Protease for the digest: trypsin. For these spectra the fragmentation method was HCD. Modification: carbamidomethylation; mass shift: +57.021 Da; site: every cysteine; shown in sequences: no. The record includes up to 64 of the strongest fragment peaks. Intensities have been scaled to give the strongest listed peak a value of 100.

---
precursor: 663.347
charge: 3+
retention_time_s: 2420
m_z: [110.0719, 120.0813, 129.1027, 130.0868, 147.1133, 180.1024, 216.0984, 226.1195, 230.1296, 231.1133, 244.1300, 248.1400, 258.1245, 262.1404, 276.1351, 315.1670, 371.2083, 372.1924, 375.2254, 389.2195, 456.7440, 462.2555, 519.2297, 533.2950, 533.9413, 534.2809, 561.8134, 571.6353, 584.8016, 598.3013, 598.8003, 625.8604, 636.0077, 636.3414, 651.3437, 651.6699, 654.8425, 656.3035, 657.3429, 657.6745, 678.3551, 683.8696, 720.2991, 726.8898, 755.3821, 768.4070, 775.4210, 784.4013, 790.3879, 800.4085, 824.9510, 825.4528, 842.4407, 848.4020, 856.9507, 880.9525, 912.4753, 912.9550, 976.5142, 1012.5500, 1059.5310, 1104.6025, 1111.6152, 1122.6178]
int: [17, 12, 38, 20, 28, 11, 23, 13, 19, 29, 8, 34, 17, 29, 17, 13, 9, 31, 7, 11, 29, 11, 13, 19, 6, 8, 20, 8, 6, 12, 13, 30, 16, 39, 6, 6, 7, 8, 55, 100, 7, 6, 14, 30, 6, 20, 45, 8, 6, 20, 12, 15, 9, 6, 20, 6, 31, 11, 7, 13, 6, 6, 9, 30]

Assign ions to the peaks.
y1 at 147.1133, y2 at 262.1404, y3 at 375.2254, y4 at 462.2555, y5 at 533.2950, y7 at 775.4210, y8 at 912.4753, y8²⁺ at 456.7440, y10 at 1122.6178, y10²⁺ at 561.8134, y11²⁺ at 625.8604, y13²⁺ at 726.8898, y14²⁺ at 800.4085, y14³⁺ at 533.9413, y15²⁺ at 856.9507, y15³⁺ at 571.6353, b2 at 276.1351, b3 at 389.2195, y1-H2O at 129.1027, y1-NH3 at 130.0868, y2-H2O at 244.1300, y10-H2O at 1104.6025, y14-CH4SO²⁺ at 768.4070, y15-CH4SO²⁺ at 824.9510, b2-H2O at 258.1245, b3-H2O at 371.2083, b3-NH3 at 372.1924, b4-NH3 at 519.2297, b6-H2O at 720.2991, b7-H2O at 848.4020, b9-CH4SO at 1012.5500, b10-H2O²⁺ at 598.3013, b11-H2O²⁺ at 654.8425, b13-NH3²⁺ at 755.3821, b16-NH3²⁺ at 912.9550, a2 at 248.1400, precursor-H2O³⁺ at 657.3429, precursor-NH3³⁺ at 657.6745, imm. H at 110.0719, imm. F at 120.0813, y14³⁺ iso1 at 534.2809, b10-H2O²⁺ iso1 at 598.8003, y15-CH4SO²⁺ iso1 at 825.4528

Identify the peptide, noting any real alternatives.
QFLM[Oxidation]SDKPLHLEASLDK
Assignment confidence: near certain
Also possible: none close